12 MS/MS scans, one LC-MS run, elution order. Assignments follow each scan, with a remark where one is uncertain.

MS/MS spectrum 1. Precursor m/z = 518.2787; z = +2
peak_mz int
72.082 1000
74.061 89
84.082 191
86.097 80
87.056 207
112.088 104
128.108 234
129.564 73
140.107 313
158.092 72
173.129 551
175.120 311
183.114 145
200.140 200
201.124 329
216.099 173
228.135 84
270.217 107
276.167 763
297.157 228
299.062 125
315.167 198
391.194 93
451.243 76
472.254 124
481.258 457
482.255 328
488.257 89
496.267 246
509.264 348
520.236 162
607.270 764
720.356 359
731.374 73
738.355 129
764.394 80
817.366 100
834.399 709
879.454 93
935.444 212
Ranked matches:
- RFEEGK[Propionyl]GR as its M+1 isotope, probability 0.25
- PVPGHRSER as its M+1 isotope, probability 0.10
Assigned peaks for the leading candidate: {"R-NH3 immonium": 112.09, "y1-NH3": 158.09, "y1": 175.12, "p-NH3++": 509.26, "y6": 731.37}

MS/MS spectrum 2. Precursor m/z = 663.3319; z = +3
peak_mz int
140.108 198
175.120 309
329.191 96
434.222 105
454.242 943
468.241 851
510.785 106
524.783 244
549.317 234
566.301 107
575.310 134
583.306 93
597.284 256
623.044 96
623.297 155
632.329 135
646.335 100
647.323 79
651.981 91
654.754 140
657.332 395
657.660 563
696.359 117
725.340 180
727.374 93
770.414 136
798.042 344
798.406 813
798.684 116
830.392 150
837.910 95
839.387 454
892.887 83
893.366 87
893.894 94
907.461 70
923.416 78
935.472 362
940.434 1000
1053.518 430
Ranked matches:
- K[Propionyl]EERQAHLTNQYMQR, probability 0.80
- [Propionyl]-KEERQAHLTNQYMQR, probability 0.10
Taxon: Homo sapiens
Assigned peaks for the leading candidate: {"y1": 175.12, "y3": 434.22, "b7++": 468.24, "b8++": 524.78, "b9-H2O++": 566.30, "b9++": 575.31, "y4": 597.28, "b10++": 632.33, "p-H2O+++": 657.33, "p-NH3+++": 657.66, "b11++": 696.36, "y5": 725.34, "b5": 727.37, "a6": 770.41, "b6": 798.41, "y13++": 837.91, "y6": 839.39, "y7-NH3": 923.42, "b7": 935.47, "y7": 940.43, "y8": 1053.52}

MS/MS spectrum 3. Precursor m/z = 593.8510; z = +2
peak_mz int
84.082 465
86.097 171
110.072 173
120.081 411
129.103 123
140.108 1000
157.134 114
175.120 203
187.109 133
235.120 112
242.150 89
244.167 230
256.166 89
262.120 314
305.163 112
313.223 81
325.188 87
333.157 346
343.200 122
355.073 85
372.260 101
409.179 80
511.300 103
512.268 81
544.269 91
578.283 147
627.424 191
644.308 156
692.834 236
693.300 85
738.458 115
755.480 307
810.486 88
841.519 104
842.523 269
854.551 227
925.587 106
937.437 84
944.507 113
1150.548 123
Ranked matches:
- GGFAVQAK[Propionyl]KPK, probability 0.85
Theoretical neutral mass: 1185.6870 Da
Taxon: Homo sapiens
Assigned peaks: {"K-NH3 immonium": 84.08, "F immonium": 120.08, "y1-H2O": 129.10, "y2": 244.17, "b3": 262.12, "a4": 305.16, "b4": 333.16, "y3": 372.26, "y5": 627.42, "y6-NH3": 738.46, "y6": 755.48, "y7": 854.55, "y8": 925.59}

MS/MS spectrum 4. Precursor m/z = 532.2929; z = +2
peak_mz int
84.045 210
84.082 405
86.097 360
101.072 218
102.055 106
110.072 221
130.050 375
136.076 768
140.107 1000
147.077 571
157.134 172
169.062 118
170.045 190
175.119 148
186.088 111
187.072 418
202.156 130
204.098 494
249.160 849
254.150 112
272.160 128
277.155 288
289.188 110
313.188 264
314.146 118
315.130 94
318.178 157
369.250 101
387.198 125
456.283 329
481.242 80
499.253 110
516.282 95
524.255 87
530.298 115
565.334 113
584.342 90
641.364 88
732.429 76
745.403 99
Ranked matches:
- YLSK[Propionyl]K[Propionyl]QGQ, probability 0.90
Theoretical neutral mass: 1062.5710 Da
Taxon: Homo sapiens
Assigned peaks: {"Q-NH3 immonium": 84.05, "L/I immonium": 86.10, "Q immonium": 101.07, "y1-NH3": 130.05, "Y immonium": 136.08, "y1": 147.08, "y2-H2O": 186.09, "y2-NH3": 187.07, "y2": 204.10, "a2": 249.16, "internal SK[Propionyl]-H2O": 254.15, "internal SK[Propionyl]": 272.16, "b2": 277.16, "internal K[Propionyl]Q": 313.19, "y3-H2O": 314.15, "y3-NH3": 315.13, "internal K[Propionyl]K[Propionyl]": 369.25, "internal SK[Propionyl]K[Propionyl]": 456.28, "y4-NH3": 499.25, "y4": 516.28, "b4-H2O": 530.30, "internal SK[Propionyl]K[Propionyl]Q": 584.34, "b5": 732.43}

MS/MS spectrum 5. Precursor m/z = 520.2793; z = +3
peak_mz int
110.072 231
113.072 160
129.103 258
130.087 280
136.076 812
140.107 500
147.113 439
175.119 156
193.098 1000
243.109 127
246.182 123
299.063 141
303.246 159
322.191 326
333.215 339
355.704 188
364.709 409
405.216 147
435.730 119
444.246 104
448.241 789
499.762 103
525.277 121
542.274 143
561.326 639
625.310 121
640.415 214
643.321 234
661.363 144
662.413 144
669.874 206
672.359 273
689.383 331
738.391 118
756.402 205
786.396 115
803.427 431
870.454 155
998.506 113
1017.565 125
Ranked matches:
- GYK[Propionyl]HTLNQIDSVK, probability 0.90
Theoretical neutral mass: 1557.8151 Da
Taxon: Bos taurus
Assigned peaks: {"H immonium": 110.07, "y1-H2O": 129.10, "y1-NH3": 130.09, "Y immonium": 136.08, "y1": 147.11, "a2": 193.10, "internal NQ": 243.11, "y2": 246.18, "internal K[Propionyl]H": 322.19, "y3": 333.22, "b3": 405.22, "b7++": 435.73, "y4": 448.24, "b8++": 499.76, "b4": 542.27, "y5": 561.33, "b5-H2O": 625.31, "b5": 643.32, "y11-NH3++": 661.36, "y11++": 669.87, "y6-NH3": 672.36, "y6": 689.38, "b6-H2O": 738.39, "b6": 756.40, "y7-NH3": 786.40, "y7": 803.43, "b7": 870.45, "b8": 998.51, "y9": 1017.57}

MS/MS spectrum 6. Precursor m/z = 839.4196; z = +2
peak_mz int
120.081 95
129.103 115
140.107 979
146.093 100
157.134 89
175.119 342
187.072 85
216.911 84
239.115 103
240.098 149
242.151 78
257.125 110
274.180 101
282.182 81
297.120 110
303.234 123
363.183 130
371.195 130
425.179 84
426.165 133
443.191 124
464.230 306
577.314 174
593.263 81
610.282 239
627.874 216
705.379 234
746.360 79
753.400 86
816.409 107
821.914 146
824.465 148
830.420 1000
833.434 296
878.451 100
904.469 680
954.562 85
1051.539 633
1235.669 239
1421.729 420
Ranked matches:
- QQGEK[Propionyl]FAQQITGMR, probability 0.90
Theoretical neutral mass: 1676.8304 Da
Taxon: Homo sapiens
Assigned peaks: {"F immonium": 120.08, "y1": 175.12, "internal GE": 187.07, "b2-H2O": 239.12, "b2-NH3": 240.10, "internal QI": 242.15, "b2": 257.13, "b3-NH3": 297.12, "y3": 363.18, "internal GEK[Propionyl]": 371.20, "b4-H2O": 425.18, "b4-NH3": 426.17, "b4": 443.19, "y4": 464.23, "y5": 577.31, "b5-NH3": 610.28, "y6": 705.38, "y7-NH3": 816.41, "p-H2O++": 830.42, "y7": 833.43, "y8": 904.47, "y9": 1051.54, "y10": 1235.67, "y12": 1421.73}

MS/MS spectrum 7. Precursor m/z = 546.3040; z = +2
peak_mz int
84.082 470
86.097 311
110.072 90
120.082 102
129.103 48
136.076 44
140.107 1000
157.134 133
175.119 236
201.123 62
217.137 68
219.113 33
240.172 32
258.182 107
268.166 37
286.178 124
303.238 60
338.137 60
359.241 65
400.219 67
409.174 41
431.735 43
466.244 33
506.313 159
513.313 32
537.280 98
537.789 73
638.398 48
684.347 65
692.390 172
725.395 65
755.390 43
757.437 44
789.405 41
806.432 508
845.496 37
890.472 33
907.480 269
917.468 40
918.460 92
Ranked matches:
- K[Propionyl]TNWFK[Propionyl]R, probability 0.90
Theoretical neutral mass: 1090.5924 Da
Taxon: Homo sapiens
Assigned peaks: {"F immonium": 120.08, "a1": 157.13, "y1": 175.12, "a2": 258.18, "b2-H2O": 268.17, "b2": 286.18, "y2": 359.24, "b3": 400.22, "y3": 506.31, "p-NH3++": 537.79, "y4": 692.39, "y5-NH3": 789.41, "y5": 806.43, "y6": 907.48}

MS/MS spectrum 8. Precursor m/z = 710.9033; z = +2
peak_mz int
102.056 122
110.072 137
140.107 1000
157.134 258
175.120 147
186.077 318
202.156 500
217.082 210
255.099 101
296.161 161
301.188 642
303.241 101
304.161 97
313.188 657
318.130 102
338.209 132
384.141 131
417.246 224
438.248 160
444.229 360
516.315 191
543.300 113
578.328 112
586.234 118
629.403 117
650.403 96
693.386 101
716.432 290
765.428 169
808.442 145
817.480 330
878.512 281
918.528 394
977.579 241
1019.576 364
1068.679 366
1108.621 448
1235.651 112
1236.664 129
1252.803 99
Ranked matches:
- K[Propionyl]QMVIDVLHPGK, probability 0.90
Theoretical neutral mass: 1419.7908 Da
Taxon: Homo sapiens
Assigned peaks: {"H immonium": 110.07, "a1": 157.13, "b2-NH3": 296.16, "y3": 301.19, "b2": 313.19, "y4": 438.25, "b3": 444.23, "b4": 543.30, "y6": 650.40, "y7": 765.43, "y8": 878.51, "y9": 977.58, "y10": 1108.62}

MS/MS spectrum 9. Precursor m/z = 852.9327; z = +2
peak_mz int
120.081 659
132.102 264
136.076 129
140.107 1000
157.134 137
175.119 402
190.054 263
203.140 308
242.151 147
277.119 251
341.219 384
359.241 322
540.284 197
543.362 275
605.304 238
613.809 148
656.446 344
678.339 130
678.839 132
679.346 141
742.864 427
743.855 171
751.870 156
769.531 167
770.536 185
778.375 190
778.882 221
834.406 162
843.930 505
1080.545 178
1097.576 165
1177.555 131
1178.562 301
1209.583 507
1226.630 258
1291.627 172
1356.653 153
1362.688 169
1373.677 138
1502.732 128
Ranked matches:
- QGNTK[Propionyl]QRIDEFEAL, probability 0.25
Assigned peaks: {"F immonium": 120.08, "y1": 132.10, "y2": 203.14, "internal EF": 277.12, "b9-H2O++": 540.28, "b10-NH3++": 605.30, "b10++": 613.81, "b11-H2O++": 678.34, "b11-NH3++": 678.84, "b11-NH3++ isotope": 679.35, "b12-H2O++": 742.86, "b12++": 751.87, "b13-H2O++": 778.38, "b13-NH3++": 778.88, "p-H2O++": 843.93, "b9-NH3": 1080.55, "b9": 1097.58, "b10-NH3": 1209.58, "b11-NH3": 1356.65, "b11": 1373.68, "b12": 1502.73}

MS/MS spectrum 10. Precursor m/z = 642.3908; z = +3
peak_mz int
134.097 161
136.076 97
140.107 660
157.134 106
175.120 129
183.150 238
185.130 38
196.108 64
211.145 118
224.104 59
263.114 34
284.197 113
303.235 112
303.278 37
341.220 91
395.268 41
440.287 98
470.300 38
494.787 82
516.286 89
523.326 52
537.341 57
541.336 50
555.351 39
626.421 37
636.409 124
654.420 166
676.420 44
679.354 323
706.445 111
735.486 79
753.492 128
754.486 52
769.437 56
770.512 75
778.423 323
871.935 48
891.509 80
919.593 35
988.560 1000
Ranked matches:
- VK[Propionyl]GVTIVK[Propionyl]PIVYGNVAR, probability 0.85
Theoretical neutral mass: 1924.1510 Da
Taxon: Homo sapiens
Assigned peaks: {"Y immonium": 136.08, "y1": 175.12, "internal PI-CO": 183.15, "internal PI": 211.15, "b2": 284.20, "b3": 341.22, "internal K[Propionyl]PI": 395.27, "b4": 440.29, "y9++": 494.79, "y5": 516.29, "b5-H2O": 523.33, "b5": 541.34, "a6": 626.42, "b6-H2O": 636.41, "b6": 654.42, "y6": 679.35, "b7-H2O": 735.49, "b7": 753.49, "y7": 778.42, "y8": 891.51, "b8-H2O": 919.59, "y9": 988.56}

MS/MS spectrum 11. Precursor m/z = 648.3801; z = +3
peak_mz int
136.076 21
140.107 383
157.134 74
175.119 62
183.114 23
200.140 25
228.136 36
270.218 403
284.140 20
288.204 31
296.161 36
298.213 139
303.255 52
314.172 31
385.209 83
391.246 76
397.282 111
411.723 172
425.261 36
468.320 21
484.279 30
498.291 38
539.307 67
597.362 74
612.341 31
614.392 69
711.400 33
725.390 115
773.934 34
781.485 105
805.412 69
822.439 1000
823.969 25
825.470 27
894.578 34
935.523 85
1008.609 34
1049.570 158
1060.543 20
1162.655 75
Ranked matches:
- [Propionyl]-KLVAEK[Propionyl]LNIPWNHIR, probability 0.50
- K[Propionyl]LVAEK[Propionyl]LNIPWNHIR, probability 0.40
Taxon: Homo sapiens
Assigned peaks for the leading candidate: {"a1": 157.13, "y1": 175.12, "internal LN-CO": 200.14, "internal LN": 228.14, "a2": 270.22, "internal PW": 284.14, "y2": 288.20, "internal EK[Propionyl]-H2O": 296.16, "b2": 298.21, "internal EK[Propionyl]": 314.17, "internal AEK[Propionyl]": 385.21, "b6++": 391.25, "b3": 397.28, "y6++": 411.72, "y3": 425.26, "b4": 468.32, "internal VAEK[Propionyl]": 484.28, "internal AEK[Propionyl]L": 498.29, "y4": 539.31, "b5": 597.36, "y5": 725.39, "y12++": 773.93, "b6": 781.49, "y6-NH3": 805.41, "y6": 822.44, "y7": 935.52, "b8": 1008.61, "y8": 1049.57, "y9": 1162.66}

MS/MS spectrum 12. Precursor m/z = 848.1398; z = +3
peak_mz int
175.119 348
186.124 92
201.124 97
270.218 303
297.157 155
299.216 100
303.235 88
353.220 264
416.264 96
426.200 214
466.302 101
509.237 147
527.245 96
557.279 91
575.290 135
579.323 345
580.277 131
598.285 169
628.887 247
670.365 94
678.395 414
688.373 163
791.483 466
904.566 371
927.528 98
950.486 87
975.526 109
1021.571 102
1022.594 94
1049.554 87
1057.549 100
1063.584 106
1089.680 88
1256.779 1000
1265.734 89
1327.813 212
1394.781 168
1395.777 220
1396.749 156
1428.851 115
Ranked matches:
- LSSMLGVPAQETAPAK[Propionyl]LIVYLQR as its M+1 isotope, probability 0.90
Theoretical neutral mass: 2540.4036 Da
Taxon: Homo sapiens
Assigned peaks: {"y1": 175.12, "b2": 201.12, "internal PAQ": 297.16, "internal PAK[Propionyl]": 353.22, "y3": 416.26, "internal PAQE": 426.20, "internal PAK[Propionyl]L": 466.30, "internal PAQET": 527.25, "y4": 579.32, "internal PAQETA": 598.29, "y10++": 628.89, "b7-H2O": 670.37, "y5": 678.40, "b7": 688.37, "y6": 791.48, "y7": 904.57, "y16++": 927.53, "b20++": 1063.58, "y10": 1256.78, "y11": 1327.81, "y12": 1428.85}

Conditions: Sample organism: Homo sapiens. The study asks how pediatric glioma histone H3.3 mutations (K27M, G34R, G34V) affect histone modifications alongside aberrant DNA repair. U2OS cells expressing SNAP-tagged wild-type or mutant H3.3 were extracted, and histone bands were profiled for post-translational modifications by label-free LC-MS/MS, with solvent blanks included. Experimental condition: strain: U2OS; material: cells (histone gel bands from total extract). Protease for the digest: trypsin. Instrument = Q Exactive HF; fragmentation = HCD.